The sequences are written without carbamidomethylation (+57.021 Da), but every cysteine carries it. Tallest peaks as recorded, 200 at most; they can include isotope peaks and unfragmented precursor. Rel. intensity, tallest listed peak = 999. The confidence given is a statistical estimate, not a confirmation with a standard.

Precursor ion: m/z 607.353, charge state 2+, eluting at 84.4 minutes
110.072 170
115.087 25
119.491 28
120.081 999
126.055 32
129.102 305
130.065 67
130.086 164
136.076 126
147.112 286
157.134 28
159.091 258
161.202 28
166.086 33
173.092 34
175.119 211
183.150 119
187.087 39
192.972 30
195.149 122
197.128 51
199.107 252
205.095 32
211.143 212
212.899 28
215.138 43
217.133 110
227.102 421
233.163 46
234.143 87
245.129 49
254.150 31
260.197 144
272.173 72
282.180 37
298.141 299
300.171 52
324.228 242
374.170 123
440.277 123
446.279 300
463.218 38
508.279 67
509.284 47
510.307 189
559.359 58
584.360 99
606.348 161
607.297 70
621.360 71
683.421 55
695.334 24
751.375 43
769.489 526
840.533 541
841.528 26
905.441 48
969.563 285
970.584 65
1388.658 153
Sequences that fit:
1) FPEAPLIWLK 0.99
Modified residues: none; Elemental formula: C62H92N12O13; Share of listed intensity explained: 71%; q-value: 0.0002; Protein: Transmembrane protein 214-A (726030, A0A7M7LMR3); Observed mass: 1212.691 Da; Residues whose order the peaks leave open: F1-P2, P5-L6
Explained peaks: {"120.081": "Imm-F", "840.533": "y(7)", "769.489": "y(6)", "227.102": "int(PE)", "129.102": "y(1)-H2O", "446.279": "y(3)", "298.141": "int(PEA)", "147.112": "y(1)", "159.091": "Imm-W", "199.107": "int(PE-CO)", "324.228": "int(PLI)", "211.143": "int(PL)", "510.307": "int(PLIW)", "130.086": "y(1)-NH3", "260.197": "y(2)", "374.170": "b(3)", "183.150": "int(PL-CO)", "217.133": "a(2)", "272.173": "int(IW-CO)", "621.360": "int(PEAPLI)", "508.279": "int(PEAPL)", "559.359": "y(4)", "300.171": "int(IW)", "245.129": "b(2)", "509.284": "int(PEAPL) 13C", "282.180": "int(APL)"}

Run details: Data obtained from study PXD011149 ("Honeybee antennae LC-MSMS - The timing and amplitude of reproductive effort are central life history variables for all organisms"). Species: Apis mellifera. For digestion, trypsin was used. The instrument used was Q Exactive.